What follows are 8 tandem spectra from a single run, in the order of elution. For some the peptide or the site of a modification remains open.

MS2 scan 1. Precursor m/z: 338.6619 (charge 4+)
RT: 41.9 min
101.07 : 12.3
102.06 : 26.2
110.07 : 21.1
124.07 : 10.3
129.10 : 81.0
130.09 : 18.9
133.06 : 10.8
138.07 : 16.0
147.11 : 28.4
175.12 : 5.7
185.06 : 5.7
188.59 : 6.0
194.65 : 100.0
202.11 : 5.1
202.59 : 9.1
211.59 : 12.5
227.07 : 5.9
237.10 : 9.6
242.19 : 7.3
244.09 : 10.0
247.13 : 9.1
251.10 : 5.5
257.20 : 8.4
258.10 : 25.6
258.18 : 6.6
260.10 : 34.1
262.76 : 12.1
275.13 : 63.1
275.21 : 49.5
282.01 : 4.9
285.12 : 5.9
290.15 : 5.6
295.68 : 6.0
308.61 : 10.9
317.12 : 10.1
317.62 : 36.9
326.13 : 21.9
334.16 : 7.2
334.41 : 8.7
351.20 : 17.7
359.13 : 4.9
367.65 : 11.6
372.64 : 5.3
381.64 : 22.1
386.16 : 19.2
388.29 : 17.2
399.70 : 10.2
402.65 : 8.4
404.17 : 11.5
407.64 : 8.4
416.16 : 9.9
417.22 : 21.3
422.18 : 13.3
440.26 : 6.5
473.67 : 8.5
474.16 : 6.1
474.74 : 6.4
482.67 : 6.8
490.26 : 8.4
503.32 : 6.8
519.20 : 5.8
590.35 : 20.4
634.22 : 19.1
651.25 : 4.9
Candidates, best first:
#1 HHEN[Deamidated]DQSDIKK (0.99)
Cleavages seen: 9 of 10
Observed mass: 1350.618 Da
Interpreted peaks:
101.07	Q immonium
102.06	E immonium
110.07	H immonium
129.10	y1-H2O
130.09	y1-NH3
138.07	b2^2
147.11	y1
194.65	y3^2
202.59	b3^2
242.19	internal-IK
244.09	internal-DQ
247.13	a2
251.10	b4-H2O^2
257.20	y2-H2O
258.18	y2-NH3
260.10	b4^2
275.13	b2
275.21	y2
295.68	y5^2
308.61	b5-H2O^2
317.62	b5^2
334.16	p-H2O^4
334.41	p-H2O^4+i
351.20	y6-NH3^2
372.64	b6-H2O^2
381.64	b6^2
386.16	b3-H2O
388.29	y3
404.17	b3
416.16	b7-H2O^2
417.22	y7^2
473.67	b8-H2O^2
474.16	b8-NH3^2
474.74	y8^2
482.67	b8^2
503.32	y4
519.20	b4
590.35	y5
634.22	b5

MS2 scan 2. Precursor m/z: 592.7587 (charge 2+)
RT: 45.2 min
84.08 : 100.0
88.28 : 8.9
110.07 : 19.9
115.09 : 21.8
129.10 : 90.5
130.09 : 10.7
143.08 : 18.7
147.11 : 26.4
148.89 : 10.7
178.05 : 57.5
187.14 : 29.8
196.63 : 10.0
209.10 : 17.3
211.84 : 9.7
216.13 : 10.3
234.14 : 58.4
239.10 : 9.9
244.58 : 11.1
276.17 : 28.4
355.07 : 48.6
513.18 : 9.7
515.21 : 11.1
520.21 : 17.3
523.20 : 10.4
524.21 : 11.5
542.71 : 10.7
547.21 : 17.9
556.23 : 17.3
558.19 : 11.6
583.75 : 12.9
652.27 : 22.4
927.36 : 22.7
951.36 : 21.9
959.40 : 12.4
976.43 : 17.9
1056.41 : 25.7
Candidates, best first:
#1 KEDSN[Deamidated]NFDSK (0.45)
#2 KEDSNN[Deamidated]FDSK (0.35)
Localization is not certain.
Observed mass: 1183.503 Da
Interpreted peaks for the first candidate:
84.08	K-NH3 immonium
129.10	y1-H2O
130.09	y1-NH3
147.11	y1
216.13	y2-H2O
234.14	y2
583.75	p-H2O^2
927.36	y8
951.36	b8
1056.41	y9

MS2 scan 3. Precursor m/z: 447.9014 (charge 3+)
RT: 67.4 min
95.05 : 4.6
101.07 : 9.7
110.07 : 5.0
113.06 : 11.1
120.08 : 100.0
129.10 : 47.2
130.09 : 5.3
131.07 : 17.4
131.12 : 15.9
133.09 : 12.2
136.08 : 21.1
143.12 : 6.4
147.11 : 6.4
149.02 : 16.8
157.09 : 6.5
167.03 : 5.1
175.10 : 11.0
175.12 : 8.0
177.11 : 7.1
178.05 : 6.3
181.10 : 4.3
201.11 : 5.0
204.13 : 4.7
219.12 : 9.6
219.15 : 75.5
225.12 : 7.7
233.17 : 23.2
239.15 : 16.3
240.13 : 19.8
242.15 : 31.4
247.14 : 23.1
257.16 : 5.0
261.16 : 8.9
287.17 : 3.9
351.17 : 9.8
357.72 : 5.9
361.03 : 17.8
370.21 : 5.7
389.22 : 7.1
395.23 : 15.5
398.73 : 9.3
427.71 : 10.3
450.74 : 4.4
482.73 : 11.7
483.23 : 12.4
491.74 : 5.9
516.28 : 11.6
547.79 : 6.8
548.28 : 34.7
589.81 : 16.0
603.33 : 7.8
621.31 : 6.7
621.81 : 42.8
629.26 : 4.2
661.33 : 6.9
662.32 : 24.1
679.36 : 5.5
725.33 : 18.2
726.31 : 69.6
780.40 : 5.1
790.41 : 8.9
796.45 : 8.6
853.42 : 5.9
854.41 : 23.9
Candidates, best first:
#1 VFLQKPYN[Deamidated]M[Oxidation]GK (0.98)
Cleavages seen: 9 of 10
Observed mass: 1340.682 Da
Interpreted peaks:
101.07	Q immonium
120.08	F immonium
129.10	y1-H2O
130.09	y1-NH3
136.08	Y immonium
147.11	y1
204.13	y2
219.15	a2
233.17	internal-FL-CO
242.15	internal-LQ
247.14	b2
257.16	internal-QK
261.16	internal-FL
287.17	y3-CH4SO
351.17	y3
389.22	internal-FLQ
427.71	y7^2
483.23	y8-NH3^2
491.74	y8^2
516.28	y9-CH4SO^2
548.28	y9^2
589.81	y10-CH4SO^2
621.81	y10^2
629.26	y5
662.32	y6-CH4SO
726.31	y6
790.41	y7-CH4SO
854.41	y7

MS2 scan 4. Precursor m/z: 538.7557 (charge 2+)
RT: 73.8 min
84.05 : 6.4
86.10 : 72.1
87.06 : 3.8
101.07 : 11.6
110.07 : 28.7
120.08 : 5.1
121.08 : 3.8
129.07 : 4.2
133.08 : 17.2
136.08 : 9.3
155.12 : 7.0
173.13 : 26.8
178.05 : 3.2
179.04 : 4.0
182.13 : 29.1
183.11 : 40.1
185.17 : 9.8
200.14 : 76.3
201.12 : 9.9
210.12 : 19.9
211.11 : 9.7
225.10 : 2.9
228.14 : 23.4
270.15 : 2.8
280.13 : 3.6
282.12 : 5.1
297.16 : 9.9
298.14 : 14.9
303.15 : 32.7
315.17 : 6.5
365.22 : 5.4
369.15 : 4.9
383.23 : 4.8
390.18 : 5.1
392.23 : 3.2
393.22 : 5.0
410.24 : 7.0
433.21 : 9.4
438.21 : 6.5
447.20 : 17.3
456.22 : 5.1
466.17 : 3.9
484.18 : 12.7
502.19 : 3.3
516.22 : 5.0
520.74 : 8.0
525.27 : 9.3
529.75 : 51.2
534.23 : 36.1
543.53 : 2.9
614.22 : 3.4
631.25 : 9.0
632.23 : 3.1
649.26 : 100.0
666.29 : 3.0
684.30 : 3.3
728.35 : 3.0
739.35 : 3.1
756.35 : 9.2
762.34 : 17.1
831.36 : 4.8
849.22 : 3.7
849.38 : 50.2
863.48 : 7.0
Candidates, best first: none found
Observed mass: 1075.497 Da

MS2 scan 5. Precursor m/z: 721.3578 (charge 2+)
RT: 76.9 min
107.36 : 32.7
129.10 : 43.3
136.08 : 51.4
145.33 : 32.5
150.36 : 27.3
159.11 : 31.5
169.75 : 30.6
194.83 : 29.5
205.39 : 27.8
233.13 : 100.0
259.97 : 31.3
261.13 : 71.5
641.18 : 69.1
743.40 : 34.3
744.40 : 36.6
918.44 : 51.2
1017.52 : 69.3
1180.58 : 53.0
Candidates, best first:
#1 M[Oxidation]IYVDNSEINVK as its M+1 isotope (0.85)
Cleavages seen: 3 of 11
Observed mass: 1440.701 Da (M+1 peak)
Interpreted peaks:
129.10	y1-H2O
136.08	Y immonium
233.13	a2
261.13	b2
918.44	y8
1017.52	y9
1180.58	y10

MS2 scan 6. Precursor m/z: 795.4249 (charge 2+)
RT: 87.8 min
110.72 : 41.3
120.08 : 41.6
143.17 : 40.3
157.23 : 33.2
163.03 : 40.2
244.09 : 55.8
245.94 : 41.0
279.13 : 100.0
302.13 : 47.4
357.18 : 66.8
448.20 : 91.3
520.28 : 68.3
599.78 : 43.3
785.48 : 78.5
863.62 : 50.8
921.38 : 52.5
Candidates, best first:
#1 NEIMTSQPSLTLVR as its M+1 isotope (0.60)
Observed mass: 1588.835 Da (M+1 peak)
Interpreted peaks:
244.09	b2
357.18	b3
785.48	y7

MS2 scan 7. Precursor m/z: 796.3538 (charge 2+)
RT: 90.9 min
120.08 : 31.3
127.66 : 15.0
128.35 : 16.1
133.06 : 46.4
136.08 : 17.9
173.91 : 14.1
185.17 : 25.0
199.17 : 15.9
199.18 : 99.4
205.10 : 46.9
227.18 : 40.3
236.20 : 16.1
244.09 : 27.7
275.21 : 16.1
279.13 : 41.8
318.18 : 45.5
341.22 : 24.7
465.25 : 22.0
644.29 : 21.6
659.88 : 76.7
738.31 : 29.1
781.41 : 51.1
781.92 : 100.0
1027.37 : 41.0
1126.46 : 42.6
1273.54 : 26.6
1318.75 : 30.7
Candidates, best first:
#1 GFLFVEC[Carbamidomethyl]GSM[Oxidation]NDAK as its M+1 isotope (0.90)
Cleavages seen: 5 of 13
Observed mass: 1590.693 Da (M+1 peak)
Interpreted peaks:
120.08	F immonium
205.10	b2
318.18	b3
465.25	b4
738.31	y7
1027.37	y9
1126.46	y10
1273.54	y11

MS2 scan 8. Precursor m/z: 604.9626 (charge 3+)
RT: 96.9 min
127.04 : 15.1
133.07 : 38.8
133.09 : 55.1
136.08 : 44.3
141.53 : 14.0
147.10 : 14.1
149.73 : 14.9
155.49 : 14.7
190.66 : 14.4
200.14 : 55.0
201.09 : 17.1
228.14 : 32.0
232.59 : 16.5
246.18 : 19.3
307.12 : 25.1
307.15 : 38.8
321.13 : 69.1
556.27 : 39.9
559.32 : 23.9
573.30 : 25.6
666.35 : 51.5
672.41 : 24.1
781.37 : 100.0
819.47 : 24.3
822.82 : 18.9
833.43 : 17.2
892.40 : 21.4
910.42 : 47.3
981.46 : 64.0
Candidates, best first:
#1 NIAQEYLAEN[Deamidated]GFDTVK (0.90)
Cleavages seen: 7 of 15
Observed mass: 1811.866 Da
Interpreted peaks:
136.08	Y immonium
200.14	a2
201.09	internal-AE
228.14	b2
246.18	y2
556.27	b5
666.35	y6
781.37	y7
892.40	y8-H2O
910.42	y8
981.46	y9

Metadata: Biological source: Saccharomyces cerevisiae. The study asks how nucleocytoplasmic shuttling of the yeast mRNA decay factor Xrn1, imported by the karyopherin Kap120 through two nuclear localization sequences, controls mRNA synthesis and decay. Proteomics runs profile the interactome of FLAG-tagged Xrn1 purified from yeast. Proteolysis was carried out with trypsin. Instrument and fragmentation method: Q Exactive, HCD.